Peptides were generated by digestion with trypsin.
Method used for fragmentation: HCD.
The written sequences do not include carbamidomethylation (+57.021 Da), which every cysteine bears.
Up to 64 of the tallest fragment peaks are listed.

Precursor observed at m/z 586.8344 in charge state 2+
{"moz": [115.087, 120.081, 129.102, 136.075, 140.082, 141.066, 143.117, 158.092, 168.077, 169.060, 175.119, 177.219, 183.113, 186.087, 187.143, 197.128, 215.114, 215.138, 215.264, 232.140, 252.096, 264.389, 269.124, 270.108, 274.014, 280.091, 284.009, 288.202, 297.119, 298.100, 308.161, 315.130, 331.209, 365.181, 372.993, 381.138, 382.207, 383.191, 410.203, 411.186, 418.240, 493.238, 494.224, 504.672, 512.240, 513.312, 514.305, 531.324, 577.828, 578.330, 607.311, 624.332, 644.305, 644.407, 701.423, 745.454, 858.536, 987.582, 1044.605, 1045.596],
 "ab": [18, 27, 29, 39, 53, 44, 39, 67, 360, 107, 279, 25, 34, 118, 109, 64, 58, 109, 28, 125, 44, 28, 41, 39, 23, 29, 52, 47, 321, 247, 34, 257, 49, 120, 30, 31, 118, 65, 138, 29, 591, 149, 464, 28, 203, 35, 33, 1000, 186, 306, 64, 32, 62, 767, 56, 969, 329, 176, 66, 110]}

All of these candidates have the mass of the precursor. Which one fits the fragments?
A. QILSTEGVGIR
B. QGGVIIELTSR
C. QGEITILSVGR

C, sequence QGEITILSVGR.

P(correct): 0.99
Ion assignments: a2 158.09, b2-H2O 168.08, b2-NH3 169.06, y1 175.12, b2 186.09, int(IT-CO) 187.14, int(IT-H2O) 197.13, y2-NH3 215.11, int(IT) 215.14, y2 232.14, b3-H2O 297.12, b3-NH3 298.10, b3 315.13, y3 331.21, b4-H2O 410.20, b4-NH3 411.19, y4 418.24, y5-H2O 513.31, y5 531.32, prec-H2O++ 577.83, b6-H2O 624.33, y6 644.41, y7 745.45, y8 858.54, y9 987.58, y10 1044.61